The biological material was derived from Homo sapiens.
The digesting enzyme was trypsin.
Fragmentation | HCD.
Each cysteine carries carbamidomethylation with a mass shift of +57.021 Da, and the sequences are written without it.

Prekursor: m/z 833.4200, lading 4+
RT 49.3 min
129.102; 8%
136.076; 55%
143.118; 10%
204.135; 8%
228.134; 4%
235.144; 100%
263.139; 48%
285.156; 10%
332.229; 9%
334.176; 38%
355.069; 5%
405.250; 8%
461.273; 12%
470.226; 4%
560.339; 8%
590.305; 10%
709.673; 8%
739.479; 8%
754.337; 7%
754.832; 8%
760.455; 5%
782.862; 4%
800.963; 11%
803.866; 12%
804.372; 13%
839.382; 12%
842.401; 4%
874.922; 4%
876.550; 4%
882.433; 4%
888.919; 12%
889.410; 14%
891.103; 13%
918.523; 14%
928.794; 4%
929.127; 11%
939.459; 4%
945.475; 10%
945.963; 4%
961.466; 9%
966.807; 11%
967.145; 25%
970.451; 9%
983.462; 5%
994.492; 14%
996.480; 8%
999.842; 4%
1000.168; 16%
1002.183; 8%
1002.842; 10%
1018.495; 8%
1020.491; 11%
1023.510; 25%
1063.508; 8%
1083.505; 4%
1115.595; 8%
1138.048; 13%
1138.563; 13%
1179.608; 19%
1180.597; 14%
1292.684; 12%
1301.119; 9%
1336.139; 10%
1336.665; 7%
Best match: YVAVNLATSHPHYDEAGNVLNM[+15.9949]GTSIVEKGK
Conf.: 0.90
Other contenders: none
Mods: oxidation on M22; Molecular formula: C145H228N40O48S; Precursor mass error: +4.8 ppm; Species: Homo sapiens; Residues whose order the peaks leave open: Y1-V2, A7-H10, P11-Y13, D14-N18, N21-M22, G23-T24, S25-I26, G30-K31
Peaks accounted for: 129.102: y1-H2O; 136.076: imm. Y; 204.135: y2; 228.134: internal-NL; 235.144: a2; 263.139: b2; 285.156: internal-AVN; 332.229: y3; 334.176: b3; 461.273: y4; 560.339: y5; 590.305: y11++; 760.455: y7; 891.103: y25+++; 918.523: y9; 928.794: y26+++; 929.127: y26+++ isotope; 939.459: y18++; 966.807: y27+++; 967.145: y27+++ isotope; 970.451: b18++; 999.842: y28+++; 1023.510: y29+++; 1138.048: y21++; 1179.608: y11; 1292.684: y12; 1336.139: y25++